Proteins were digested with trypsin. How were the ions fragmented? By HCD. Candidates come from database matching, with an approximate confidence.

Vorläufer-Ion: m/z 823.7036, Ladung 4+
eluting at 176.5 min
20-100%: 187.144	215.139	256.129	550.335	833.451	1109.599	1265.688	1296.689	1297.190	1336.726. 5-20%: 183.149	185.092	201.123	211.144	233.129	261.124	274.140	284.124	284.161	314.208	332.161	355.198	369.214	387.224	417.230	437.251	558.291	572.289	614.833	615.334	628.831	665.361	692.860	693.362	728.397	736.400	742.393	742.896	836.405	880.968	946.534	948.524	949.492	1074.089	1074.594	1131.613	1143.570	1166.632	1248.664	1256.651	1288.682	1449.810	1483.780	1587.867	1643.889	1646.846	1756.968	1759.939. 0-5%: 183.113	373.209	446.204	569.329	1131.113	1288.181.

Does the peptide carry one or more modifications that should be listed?
No modifications to list.

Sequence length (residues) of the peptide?
It has 31 residues.

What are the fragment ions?
437.251 -> y3 +YVR; 550.335 -> y4 +I; 665.361 -> y5 +D; 736.400 -> y6 +A; 833.451 -> y7 +P; 417.230 -> y7^2+; 946.534 -> y8 +L; 1109.599 -> y9 +Y; 1265.688 -> y11 +GV; 1336.726 -> y12 +A; 1449.810 -> y13 +L; 1643.889 -> y15 +GH; 1756.968 -> y16 +L; 1074.089 -> y20^2+; 1131.113 -> y21^2+ +N; 1166.632 -> y22^2+ +A; 1296.689 -> y24^2+ +PY; 215.139 -> b2 +TL; 314.208 -> b3 +V; 728.397 -> b22^3+; 1248.664 -> y11-17; 1288.181 -> y24-17^2+; 569.329 -> b6-18; 187.144 -> a2; 183.113 -> int. VT-18; 183.149 -> int. LP-28; 201.123 -> int. VT; 211.144 -> int. LP; 233.129 -> int. PY-28; 256.129 -> int. TTA-18; 261.124 -> int. PY; 274.140 -> int. TTA; 284.124 -> int. PAD; 332.161 -> int. PYA; 373.209 -> int. VTTA; 387.224 -> int. TTAL; 446.204 -> int. PYAN; 1074.594 -> y20^2+ isotope; 1131.613 -> y21^2+ isotope; 1288.682 -> y24-17^2+ isotope; 1297.190 -> y24^2+ isotope

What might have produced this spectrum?
TLVTTALPYANGPVHLGHLAGVYLPADIYVR - 99%

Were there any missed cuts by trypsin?
There are none.